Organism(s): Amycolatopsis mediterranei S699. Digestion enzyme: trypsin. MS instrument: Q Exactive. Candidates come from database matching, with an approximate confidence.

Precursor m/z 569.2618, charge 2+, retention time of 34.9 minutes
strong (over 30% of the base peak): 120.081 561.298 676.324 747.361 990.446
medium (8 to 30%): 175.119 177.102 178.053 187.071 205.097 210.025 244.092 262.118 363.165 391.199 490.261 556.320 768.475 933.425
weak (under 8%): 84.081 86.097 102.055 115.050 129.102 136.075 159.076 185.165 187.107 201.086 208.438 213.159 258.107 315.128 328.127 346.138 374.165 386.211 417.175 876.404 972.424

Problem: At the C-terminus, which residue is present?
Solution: Arginine (R).

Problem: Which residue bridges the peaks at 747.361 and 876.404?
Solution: A gap of 129.043 fits glutamate (E), residue mass 129.043.

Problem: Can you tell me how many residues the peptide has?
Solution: 11 residues in total.

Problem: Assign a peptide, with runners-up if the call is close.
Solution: FGGEADAVTDR, firm, 99%

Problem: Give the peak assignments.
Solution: {"E immonium": 102.055, "int GG": 115.050, "F immonium": 120.081, "int GE-CO": 159.076, "y_1": 175.119, "a_2": 177.102, "int GE": 187.071, "int EA": 201.086, "b_2": 205.097, "int GGE": 244.092, "int GEA": 258.107, "b_3": 262.118, "int GGEA": 315.128, "y_3-NH3": 374.165, "y_4": 490.261, "y_5": 561.298, "y_6": 676.324, "y_7": 747.361, "y_8": 876.404, "y_9": 933.425, "y_10": 990.446}

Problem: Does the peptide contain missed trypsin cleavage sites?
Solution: None present.

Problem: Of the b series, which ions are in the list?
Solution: b2 and b3.

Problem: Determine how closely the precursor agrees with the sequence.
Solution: A theoretical m/z of 569.2622 puts the error at -0.7 ppm.